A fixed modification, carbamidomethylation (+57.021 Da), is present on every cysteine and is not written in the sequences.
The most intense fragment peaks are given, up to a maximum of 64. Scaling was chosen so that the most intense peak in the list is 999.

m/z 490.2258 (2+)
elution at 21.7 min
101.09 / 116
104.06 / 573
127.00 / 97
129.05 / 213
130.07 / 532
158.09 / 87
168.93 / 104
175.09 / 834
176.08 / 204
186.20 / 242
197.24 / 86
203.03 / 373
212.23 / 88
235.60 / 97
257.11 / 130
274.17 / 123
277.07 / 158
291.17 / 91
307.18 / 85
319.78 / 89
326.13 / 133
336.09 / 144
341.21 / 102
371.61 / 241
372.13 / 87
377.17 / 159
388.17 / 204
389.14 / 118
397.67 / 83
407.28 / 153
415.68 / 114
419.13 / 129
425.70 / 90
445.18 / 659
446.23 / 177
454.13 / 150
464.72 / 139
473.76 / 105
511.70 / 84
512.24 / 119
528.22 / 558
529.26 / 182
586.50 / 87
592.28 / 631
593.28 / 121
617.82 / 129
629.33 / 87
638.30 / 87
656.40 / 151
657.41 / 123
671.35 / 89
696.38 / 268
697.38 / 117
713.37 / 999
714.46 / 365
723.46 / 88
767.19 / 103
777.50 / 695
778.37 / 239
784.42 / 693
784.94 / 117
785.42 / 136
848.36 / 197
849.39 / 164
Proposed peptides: {"MAGQM[Oxidation]GNVR": "secure"}
Molecular formula: C37H66N14O13S2
Monoisotopic mass: 978.4375 Da
Mass error: -0.5 ppm
Intensity explained: 32%
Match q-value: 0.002
Explained peaks:
- y1-NH3+, 158.09
- y1+ or a2+, 175.09
- b2+, 203.03
- y2-NH3+, 257.11
- y2+, 274.17
- y3+ or b4+, 388.17
- y4+, 445.18
- y4+ isotope, 446.23
- y5+, 592.28
- y5+ isotope, 593.28
- y7+, 777.50
- y7+ isotope, 778.37
- y8+, 848.36

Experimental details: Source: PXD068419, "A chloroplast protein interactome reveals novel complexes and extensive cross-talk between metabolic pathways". Sample source (organism): Chlamydomonas reinhardtii. Conditions of this sample: material: cells; genotype: expressing Venus-3xFLAG-tagged chloroplast protein; treatment: anti-FLAG affinity purification; medium: TP medium, air bubbling, 150 umol photons m-2 s-1 light; extract: FLAG pull-down eluate, in-gel tryptic digest. Proteins were cut into peptides with trypsin. Mass spectrometer: Orbitrap Fusion Lumos. The fragment scans are low resolution (about ±0.5 m/z).